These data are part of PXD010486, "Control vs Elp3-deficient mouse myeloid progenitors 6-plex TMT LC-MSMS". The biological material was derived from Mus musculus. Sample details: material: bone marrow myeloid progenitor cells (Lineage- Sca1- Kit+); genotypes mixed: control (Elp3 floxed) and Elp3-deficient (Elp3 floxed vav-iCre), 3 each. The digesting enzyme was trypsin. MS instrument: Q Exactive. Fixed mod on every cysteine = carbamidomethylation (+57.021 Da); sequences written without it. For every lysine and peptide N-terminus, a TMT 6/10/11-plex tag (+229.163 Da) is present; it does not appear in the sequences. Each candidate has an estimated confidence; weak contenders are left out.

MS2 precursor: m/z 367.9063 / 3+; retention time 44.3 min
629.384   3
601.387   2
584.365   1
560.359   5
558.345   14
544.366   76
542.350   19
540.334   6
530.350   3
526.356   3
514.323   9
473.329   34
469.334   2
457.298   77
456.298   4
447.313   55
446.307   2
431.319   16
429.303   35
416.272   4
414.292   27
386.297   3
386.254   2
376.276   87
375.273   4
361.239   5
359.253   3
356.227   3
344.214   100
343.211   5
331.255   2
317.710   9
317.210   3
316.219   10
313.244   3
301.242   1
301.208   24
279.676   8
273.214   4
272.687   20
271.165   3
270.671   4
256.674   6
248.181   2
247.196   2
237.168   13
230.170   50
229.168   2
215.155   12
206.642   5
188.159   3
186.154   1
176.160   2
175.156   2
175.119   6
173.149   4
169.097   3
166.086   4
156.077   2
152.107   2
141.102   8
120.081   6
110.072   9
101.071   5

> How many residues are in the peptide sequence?
Number of residues: 7.

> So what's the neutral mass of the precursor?
1100.697 Da, which is the difference m/z − 1.00728 multiplied by 3.

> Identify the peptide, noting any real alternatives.
AGVTAPK [very likely]

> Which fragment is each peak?
376.276 = y1; 473.329 = y2; 237.168 = y2++; 544.366 = y3; 272.687 = y3++; 301.208 = b1; 457.298 = b3; 558.345 = b4; 629.384 = b5; 359.253 = y1-NH3; 456.298 = y2-NH3; 526.356 = y3-H2O; 540.334 = b4-H2O; 273.214 = a1; 429.303 = a3; 530.350 = a4; 601.387 = a5; 141.102 = int(AP-CO); 169.097 = int(AP); 230.170 = intact tag

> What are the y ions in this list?
y1, y2 and y3.